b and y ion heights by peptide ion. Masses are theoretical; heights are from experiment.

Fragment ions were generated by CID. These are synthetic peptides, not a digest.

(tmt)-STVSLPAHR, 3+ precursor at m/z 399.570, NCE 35
480.268 [999] [y4]; 240.638 [789] [y4++]; 604.350 [280] [b4]; 717.434 [250] [b5];
383.215 [180] [y3]; 390.230 [150] [y7++]; 511.795 [100] [b8++]; 175.119 [90] [y1];
517.318 [90] [b3]; 297.180 [80] [y5++]; 312.178 [70] [y2]; 340.696 [60] [y6++];
418.250 [50] [b2]; 680.384 [30] [y6]; 440.754 [20] [y8++]; 593.352 [20] [y5];
156.593 [10] [y2++]; 317.202 [10] [b1]

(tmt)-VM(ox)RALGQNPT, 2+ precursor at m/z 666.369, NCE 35
1001.576 [999] [b7]; 331.161 [874] [y3]; 501.292 [500] [b7++]; 502.253 [375] [y9++];
1003.499 [375] [y9]; 516.241 [250] [y5]; 632.375 [250] [b3]; 816.496 [250] [b5];
329.239 [125] [b1]; 629.325 [125] [y6]; 873.518 [125] [b6]

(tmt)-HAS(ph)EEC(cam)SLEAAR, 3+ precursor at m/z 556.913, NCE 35
512.194 [999] [b6++]; 432.179 [769] [b5++]; 446.236 [719] [y4]; 646.352 [689] [y6];
532.737 [529] [y9++]; 747.810 [500] [b11++]; 403.695 [380] [y7++]; 806.383 [380] [y7];
676.773 [350] [b9++]; 317.193 [310] [y3]; 175.119 [300] [y1]; 712.292 [240] [b10++];
863.350 [160] [b5]; 367.229 [140] [b1]; 438.266 [130] [b2]; 468.216 [130] [y8++];
612.252 [120] [b8++]; 246.156 [100] [y2]; 651.755 [90] [y11++]; 605.265 [80] [b3];
616.237 [80] [y10++]; 734.307 [80] [b4]; 280.164 [50] [y5++]; 303.136 [40] [b3++];
323.680 [40] [y6++]; 935.425 [40] [y8]; 223.622 [30] [y4++]; 559.320 [30] [y5];
219.637 [20] [b2++]; 1064.468 [10] [y9]; 1110.412 [10] [b7]

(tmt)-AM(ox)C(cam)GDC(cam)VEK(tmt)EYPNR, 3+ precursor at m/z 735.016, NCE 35
712.364 [999] [y9++]; 549.278 [629] [y4]; 827.886 [410] [b10++]; 780.322 [400] [b5];
518.293 [280] [y6++]; 909.417 [210] [b11++]; 1014.965 [160] [b13++]; 878.403 [150] [y12++];
386.215 [110] [y3]; 798.388 [100] [y11++]; 951.921 [80] [y13++]; 1168.463 [80] [b8];
301.207 [70] [b1]; 678.321 [70] [y5]; 763.364 [60] [b9++]; 582.814 [50] [y7++];
632.348 [40] [y8++]; 448.243 [30] [b2]; 940.352 [30] [b6]; 1035.578 [30] [y6];
1039.421 [30] [b7]; 608.273 [20] [b3]; 769.877 [20] [y10++]; 1164.621 [20] [y7]

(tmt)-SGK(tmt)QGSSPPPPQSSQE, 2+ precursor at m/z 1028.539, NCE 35
966.453 [999] [y9]; 1090.626 [839] [b7]; 772.347 [340] [y7]; 869.400 [340] [y8];
803.951 [220] [b12++]; 955.013 [190] [b15++]; 847.467 [160] [b13++]; 1003.594 [120] [b6];
1284.731 [110] [b9]; 675.294 [90] [y6]; 870.442 [80] [y15++]; 1187.678 [80] [b8];
859.540 [70] [b4]; 890.983 [70] [b14++]; 642.869 [50] [b9++]; 1053.485 [40] [y10];
1381.784 [40] [b10]; 731.482 [30] [b3]; 916.562 [30] [b5]; 691.396 [20] [b10++];
739.922 [20] [b11++]; 1197.538 [20] [y12]; 1606.895 [20] [b12]; 594.343 [10] [b8++]

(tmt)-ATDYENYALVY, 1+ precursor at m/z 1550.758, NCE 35
1369.684 [999] [b10]; 1270.615 [889] [b9]; 1157.531 [649] [b8]; 1086.494 [370] [b7];
923.431 [180] [b6]; 809.388 [120] [b5]; 517.282 [110] [b3]; 680.345 [40] [b4]

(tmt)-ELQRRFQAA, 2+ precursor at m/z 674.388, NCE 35
629.865 [999] [b8++]; 495.286 [609] [y8++]; 594.346 [539] [b7++]; 436.219 [180] [y4];
456.782 [160] [b5++]; 592.320 [150] [y5]; 359.213 [130] [b1]; 600.355 [130] [b3];
989.564 [120] [y8]; 530.317 [90] [b6++]; 472.297 [80] [b2]; 756.457 [60] [b4];
748.421 [40] [y6]; 378.732 [30] [b4++]; 438.744 [20] [y7++]; 876.480 [20] [y7];
912.558 [20] [b5]; 1059.626 [20] [b6]

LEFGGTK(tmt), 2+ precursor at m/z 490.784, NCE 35
369.721 [999] [y5++]; 738.435 [639] [y5]; 591.366 [340] [y4]; 243.134 [280] [b2];
376.276 [260] [y1]; 534.345 [220] [y3]; 390.202 [140] [b3]; 447.224 [100] [b4];
605.293 [70] [b6]; 434.242 [40] [y6++]; 504.245 [30] [b5]

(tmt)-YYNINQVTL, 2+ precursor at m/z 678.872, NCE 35
1124.594 [999] [b7]; 1025.525 [423] [b6]; 556.297 [384] [b2]; 783.424 [346] [b4];
233.150 [307] [y2]; 574.320 [154] [y5]; 897.467 [154] [b5]; 332.218 [115] [y3];
460.277 [38] [y4]

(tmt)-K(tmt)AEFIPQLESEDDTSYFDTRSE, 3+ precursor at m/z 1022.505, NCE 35
1047.660 [999] [b5]; 1287.636 [649] [b18++]; 981.017 [500] [b13++]; 492.241 [440] [y4];
934.576 [440] [b4]; 636.889 [430] [b7++]; 757.953 [430] [b9++]; 923.504 [410] [b12++];
524.334 [310] [b5++]; 1105.480 [300] [y9]; 693.431 [250] [b8++]; 1551.608 [230] [y13];
467.792 [220] [b4++]; 1220.507 [210] [y10]; 754.337 [200] [y6]; 1230.123 [190] [b17++];
917.400 [180] [y7]; 1335.534 [180] [y11]; 394.258 [150] [b3++]; 787.508 [150] [b3];
801.469 [130] [b10++]; 1004.432 [130] [y8]; 1075.057 [130] [b15++]; 1156.589 [130] [b16++];
1066.469 [120] [y18++]; 572.860 [110] [b6++]; 607.268 [110] [y5]; 865.990 [110] [b11++];
1680.651 [90] [y14]; 587.428 [80] [b1]; 1009.927 [80] [y17++]; 1272.772 [70] [b7];
1464.576 [70] [y12]; 658.465 [60] [b2]; 1031.541 [60] [b14++]; 1793.735 [60] [y15];
1338.160 [50] [b19++]; 1385.856 [40] [b8]; 1514.898 [40] [b9]; 1416.211 [30] [b20++];
391.194 [20] [y3]; 502.720 [20] [y8++]; 897.371 [20] [y15++]; 1144.713 [20] [b6];
329.736 [10] [b2++]; 776.308 [10] [y13++]; 961.400 [10] [y16++]; 1204.524 [10] [y20++];
1921.793 [10] [y16]

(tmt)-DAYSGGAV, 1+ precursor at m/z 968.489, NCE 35
851.410 [999] [b7]; 780.373 [509] [b6]; 579.298 [450] [b3]; 666.330 [330] [b4];
416.234 [230] [b2]; 723.351 [230] [b5]; 345.197 [200] [b1]

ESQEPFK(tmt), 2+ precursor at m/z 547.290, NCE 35
620.397 [999] [y3]; 474.183 [230] [b4]; 376.276 [120] [y1]; 439.253 [80] [y5++];
749.440 [80] [y4]; 523.344 [40] [y2]; 345.140 [30] [b3]; 375.223 [20] [y4++];
718.304 [20] [b6]; 482.769 [10] [y6++]

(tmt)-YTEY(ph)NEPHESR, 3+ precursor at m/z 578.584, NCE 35
556.214 [999] [y8++]; 313.156 [549] [y5++]; 625.305 [470] [y5]; 528.253 [290] [y4];
1109.439 [250] [b6]; 262.151 [210] [y2]; 623.324 [200] [b3]; 780.316 [200] [b10++];
391.194 [170] [y3]; 672.279 [150] [b8++]; 264.630 [130] [y4++]; 494.281 [120] [b2];
736.800 [120] [b9++]; 866.353 [120] [b4]; 980.396 [110] [b5]; 175.119 [100] [y1];
377.678 [70] [y6++]; 671.259 [70] [y10++]; 393.234 [60] [b1]; 434.699 [60] [y7++];
754.348 [50] [y6]; 868.391 [40] [y7]; 1111.420 [30] [y8]; 620.735 [20] [y9++]

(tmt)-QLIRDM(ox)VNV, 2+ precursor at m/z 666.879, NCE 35
428.266 [999] [b5++]; 608.339 [939] [b8++]; 855.525 [230] [b5]; 584.397 [220] [b3];
358.229 [190] [b1]; 471.313 [170] [b2]; 975.529 [160] [y8]; 551.318 [150] [b7++];
749.361 [100] [y6]; 862.445 [100] [y7]; 501.784 [70] [b6++]; 478.233 [60] [y4];
232.129 [50] [y2]; 370.753 [50] [b4++]; 1101.629 [50] [b7]; 593.260 [40] [y5];
740.498 [40] [b4]; 488.268 [30] [y8++]; 331.198 [20] [y3]; 1002.560 [10] [b6]